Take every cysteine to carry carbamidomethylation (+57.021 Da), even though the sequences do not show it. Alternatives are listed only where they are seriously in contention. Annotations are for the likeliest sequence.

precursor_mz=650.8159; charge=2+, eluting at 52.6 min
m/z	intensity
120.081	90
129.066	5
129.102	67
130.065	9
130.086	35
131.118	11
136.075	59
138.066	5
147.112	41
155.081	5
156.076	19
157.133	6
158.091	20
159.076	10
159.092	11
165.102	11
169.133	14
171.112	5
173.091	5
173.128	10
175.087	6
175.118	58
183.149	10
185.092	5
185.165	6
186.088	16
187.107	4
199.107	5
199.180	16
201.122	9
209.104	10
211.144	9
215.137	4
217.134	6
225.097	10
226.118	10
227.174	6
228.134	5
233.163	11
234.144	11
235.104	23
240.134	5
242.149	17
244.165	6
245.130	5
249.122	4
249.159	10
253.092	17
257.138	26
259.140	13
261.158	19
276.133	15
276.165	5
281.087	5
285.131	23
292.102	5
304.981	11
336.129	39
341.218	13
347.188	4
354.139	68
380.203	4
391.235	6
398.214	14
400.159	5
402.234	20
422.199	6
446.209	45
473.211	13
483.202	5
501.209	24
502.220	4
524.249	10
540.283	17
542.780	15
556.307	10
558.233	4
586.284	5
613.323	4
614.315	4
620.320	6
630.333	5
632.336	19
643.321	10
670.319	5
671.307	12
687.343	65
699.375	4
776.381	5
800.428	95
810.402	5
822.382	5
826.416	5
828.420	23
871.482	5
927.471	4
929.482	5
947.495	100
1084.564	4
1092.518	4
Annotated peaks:
y1 +R 175.12
y2 +T 276.17
y5 +FTY 687.34
y6 +I 800.43
y7 +F 947.50
y8 +H 1084.56
y8(2+) 542.78
b3 +TDH 354.14
b4 +F 501.21
y1-NH3 158.09
y2-NH3 259.14
y3-NH3 422.20
y5-NH3 670.32
y7-H2O 929.48
b3-H2O 336.13
b4-H2O 483.20
a4 473.21
int DH-CO 225.10
int FI-CO 233.16
int FT 249.12
int DH 253.09
int FI 261.16
int HFI 398.21
int DHF 400.16
immonium F 120.08
immonium Y 136.08
Suggested sequence: TDHFIFTYTR (prob. 0.99)
Explained intensity: 49%
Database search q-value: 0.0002
Species: Mus musculus
Residues the ladder does not order: T1-D2, F6-Y8

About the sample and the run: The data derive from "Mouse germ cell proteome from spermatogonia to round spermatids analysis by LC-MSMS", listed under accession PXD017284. Organism: Mus musculus. Sample conditions: material: male germ cells; fraction: fraction 4. The protein sample was treated with trypsin for digestion. Peptides were fragmented with HCD and the spectra were recorded on Q Exactive HF.